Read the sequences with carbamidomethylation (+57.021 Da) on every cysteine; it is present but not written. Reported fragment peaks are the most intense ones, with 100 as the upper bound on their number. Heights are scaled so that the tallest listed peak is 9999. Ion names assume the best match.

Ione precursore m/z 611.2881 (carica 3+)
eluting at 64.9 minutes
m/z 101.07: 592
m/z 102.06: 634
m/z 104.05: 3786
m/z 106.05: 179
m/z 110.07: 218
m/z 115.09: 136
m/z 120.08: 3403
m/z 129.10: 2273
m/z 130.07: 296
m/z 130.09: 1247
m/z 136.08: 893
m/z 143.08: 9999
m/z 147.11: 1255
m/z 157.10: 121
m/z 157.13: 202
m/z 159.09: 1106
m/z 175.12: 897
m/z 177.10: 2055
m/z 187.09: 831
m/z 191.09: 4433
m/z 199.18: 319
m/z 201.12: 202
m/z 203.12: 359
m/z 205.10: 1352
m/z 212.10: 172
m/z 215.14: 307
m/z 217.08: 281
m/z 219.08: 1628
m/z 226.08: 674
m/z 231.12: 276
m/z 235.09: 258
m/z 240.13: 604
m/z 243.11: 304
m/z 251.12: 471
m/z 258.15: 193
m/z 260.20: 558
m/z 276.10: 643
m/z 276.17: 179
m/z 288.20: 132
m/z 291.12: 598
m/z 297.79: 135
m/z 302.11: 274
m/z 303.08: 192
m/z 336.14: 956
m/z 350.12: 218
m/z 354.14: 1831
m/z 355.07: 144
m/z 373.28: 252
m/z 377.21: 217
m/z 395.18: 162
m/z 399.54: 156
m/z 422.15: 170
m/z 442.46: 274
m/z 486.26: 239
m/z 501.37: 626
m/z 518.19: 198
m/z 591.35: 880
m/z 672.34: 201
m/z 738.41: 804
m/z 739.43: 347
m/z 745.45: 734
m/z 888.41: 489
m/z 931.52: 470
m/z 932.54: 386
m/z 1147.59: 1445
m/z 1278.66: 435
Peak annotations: {"102.06": "E immonium", "104.05": "M immonium", "120.08": "F immonium", "129.10": "y1-H2O", "130.09": "y1-NH3", "147.11": "y1", "159.09": "W immonium", "191.09": "a2", "219.08": "b2", "260.20": "y2", "276.10": "b3", "336.14": "int MGF", "350.12": "int MMS", "373.28": "y3", "501.37": "y4", "518.19": "int SEWD", "745.45": "y6", "931.52": "y7", "1147.59": "y9", "1278.66": "y10"}
Proposed peptides:
1) SMGFMMSEWDEKLLK	99%
Modifications: none; Formula: C81H126N18O24S3; Calculated monoisotopic mass: 1830.8354 Da; Intensity explained: 47%; Cleavages seen: 10 of 14; Order taken from the database: S1-M2, F4-M5, S7-E8, D10-E11

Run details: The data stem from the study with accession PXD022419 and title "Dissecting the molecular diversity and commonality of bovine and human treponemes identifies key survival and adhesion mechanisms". The sample: material: cell pellet. Proteolysis was carried out with trypsin. Which instrument? Q Exactive.